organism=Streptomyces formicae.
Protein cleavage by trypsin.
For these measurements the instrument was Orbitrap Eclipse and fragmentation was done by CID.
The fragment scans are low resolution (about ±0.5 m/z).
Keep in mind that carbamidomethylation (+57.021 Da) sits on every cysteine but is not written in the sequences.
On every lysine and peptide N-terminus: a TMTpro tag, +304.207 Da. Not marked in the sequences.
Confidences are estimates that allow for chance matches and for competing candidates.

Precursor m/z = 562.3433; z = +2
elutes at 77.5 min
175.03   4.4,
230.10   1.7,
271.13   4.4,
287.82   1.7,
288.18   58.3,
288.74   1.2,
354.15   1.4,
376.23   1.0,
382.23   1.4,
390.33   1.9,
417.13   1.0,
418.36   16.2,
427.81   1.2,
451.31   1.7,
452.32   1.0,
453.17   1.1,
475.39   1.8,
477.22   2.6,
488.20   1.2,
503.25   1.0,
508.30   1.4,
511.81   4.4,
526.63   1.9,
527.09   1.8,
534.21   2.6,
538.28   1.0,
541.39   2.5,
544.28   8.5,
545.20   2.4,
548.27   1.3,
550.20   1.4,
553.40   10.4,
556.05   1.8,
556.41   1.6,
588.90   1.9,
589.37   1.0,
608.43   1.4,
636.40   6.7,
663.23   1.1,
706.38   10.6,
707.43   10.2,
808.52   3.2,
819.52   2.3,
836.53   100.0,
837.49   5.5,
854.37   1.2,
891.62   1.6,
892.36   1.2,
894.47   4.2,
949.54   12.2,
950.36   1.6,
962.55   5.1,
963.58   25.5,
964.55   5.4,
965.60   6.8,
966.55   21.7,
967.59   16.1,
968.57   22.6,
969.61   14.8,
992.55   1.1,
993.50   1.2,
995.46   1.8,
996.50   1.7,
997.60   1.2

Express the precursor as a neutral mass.
Mass (neutral) 1122.672 Da, computed as (m/z − 1.00728) × 2.

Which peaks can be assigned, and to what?
175.03: y1
288.18: y2
418.36: b1
541.39: y5-H2O
553.40: precursor-H2O^2+
636.40: b3
706.38: y6
808.52: a5
819.52: b5-NH3
836.53: b5
837.49: b5 isotope
949.54: b6
950.36: b6 isotope

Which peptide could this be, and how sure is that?
LFAAELR
Est. probability: 90%

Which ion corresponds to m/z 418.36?
The peak at m/z 418.36 comes from b1, that is, the first residue (L), charge 1+.

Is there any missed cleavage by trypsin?
No.

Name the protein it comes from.
Putative peptidase (KY5_5229c, A0A291QFF3), residues 129 to 135.